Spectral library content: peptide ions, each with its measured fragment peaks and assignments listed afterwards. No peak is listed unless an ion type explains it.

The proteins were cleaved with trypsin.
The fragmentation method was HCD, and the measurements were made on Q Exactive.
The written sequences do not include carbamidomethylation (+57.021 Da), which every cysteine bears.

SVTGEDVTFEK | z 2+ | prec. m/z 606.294
<pre>
[84.045,3] (Imm-E-H2O)
[84.081,7] (Imm-K-NH3)
[102.055,3] (Imm-E)
[120.081,3] (Imm-F)
[129.102,8] (y1-H2O)
[130.086,6] (y1-NH3)
[131.082,4] (int(TG-CO))
[141.066,1] (int(TG-H2O))
[147.113,11] (y1)
[159.076,8] (int(TG))
[159.113,100] (a2)
[187.071,2] (int(GE))
[187.108,30] (b2)
[201.123,2] (int(VT))
[221.128,1] (int(TF-CO))
[245.076,1] (int(ED))
[249.124,2] (int(TF))
[258.145,4] (y2-H2O)
[276.155,4] (y2)
[277.118,1] (int(FE))
[288.119,3] (int(TGE))
[288.155,4] (b3)
[298.139,1] (int(DVT-H2O))
[302.098,2] (int(GED))
[316.150,1] (int(DVT))
[327.166,1] (b4-H2O)
[378.166,1] (int(TFE))
[403.145,3] (int(TGED))
[423.223,7] (y3)
[474.220,2] (b5)
[513.243,1] (y9 2+)
[524.271,11] (y4)
[597.287,1] (prec-H2O 2+)
[623.340,5] (y5)
[738.366,6] (y6)
[867.409,5] (y7)
[924.431,11] (y8)
[1007.468,2] (y9-H2O)
[1025.478,22] (y9)
</pre>
Chance of being right: 99%

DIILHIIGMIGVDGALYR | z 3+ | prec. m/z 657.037
<pre>
[136.075,12] (Imm-Y)
[143.118,5] (int(IG-CO))
[157.097,8] (int(GV))
[158.092,5] (y1-NH3)
[171.112,6] (int(IG))
[173.055,4] (int(DG))
[175.119,23] (y1)
[199.180,9] (int(II-CO))
[201.123,32] (a2)
[215.102,4] (int(VD))
[223.155,7] (int(LH-CO))
[227.175,8] (int(II))
[229.118,13] (b2)
[242.149,6] (int(GAL))
[244.092,13] (int(DGA))
[251.150,12] (int(LH))
[272.123,5] (int(GVD))
[321.155,16] (y2-NH3)
[338.182,14] (y2)
[342.201,13] (b3)
[357.176,9] (int(DGAL))
[364.234,17] (int(ILH))
[421.255,3] (int(HIIG))
[434.239,6] (y3-NH3)
[451.265,16] (y3)
[455.286,4] (b4)
[477.318,7] (int(IILH))
[522.303,13] (y4)
[564.349,10] (a5)
[579.324,95] (y5)
[592.344,50] (b5)
[676.342,4] (y6-H2O)
[677.328,4] (y6-NH3)
[677.433,8] (a6)
[687.415,9] (b6-H2O)
[694.350,100] (y6)
[705.428,40] (b6)
[793.419,19] (y7)
[818.512,17] (b7)
[832.433,7] (y8-H2O)
[850.440,93] (y8)
[875.533,60] (b8)
[963.524,9] (y9)
[978.579,9] (a9)
[1006.574,35] (b9)
[1119.658,4] (b10)
[1151.587,6] (y11)
[1176.678,11] (b11)
</pre>
Chance of being right: 99%

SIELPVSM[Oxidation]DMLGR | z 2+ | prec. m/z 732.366
<pre>
[102.055,8] (Imm-E)
[143.118,3] (int(LG-CO))
[158.092,2] (y1-NH3)
[169.133,16] (int(PV-CO))
[171.113,3] (int(LG))
[173.128,100] (a2)
[175.119,6] (y1)
[183.113,2] (b2-H2O)
[183.149,1] (int(LP-CO))
[197.128,15] (int(PV))
[201.123,83] (b2)
[211.143,2] (int(LP))
[215.139,13] (int(IE-CO))
[225.123,3] (int(IE-H2O))
[232.140,7] (y2)
[243.133,7] (int(IE))
[284.160,2] (int(PVS))
[302.171,3] (a3)
[310.212,1] (int(LPV))
[312.155,5] (b3-H2O)
[330.165,59] (b3)
[345.224,3] (y3)
[397.243,1] (int(LPVS))
[413.184,1] (y7 2+)
[415.254,2] (a4)
[443.248,3] (b4)
[476.264,9] (y4)
[479.244,4] (y9-CH4SO 2+)
[502.237,2] (y9-H2O 2+)
[511.243,25] (y9 2+)
[567.786,3] (y10 2+)
[591.291,3] (y5)
[674.329,1] (y6-CH4SO)
[738.326,2] (y6)
[761.360,10] (y7-CH4SO)
[825.357,15] (y7)
[860.429,4] (y8-CH4SO)
[924.426,6] (y8)
[957.480,65] (y9-CH4SO)
[1003.468,1] (y9-H2O)
[1004.457,1] (y9-NH3)
[1021.479,51] (y9)
[1070.563,6] (y10-CH4SO)
[1134.564,5] (y10)
[1199.604,5] (y11-CH4SO)
[1263.604,5] (y11)
</pre>
Chance of being right: 99%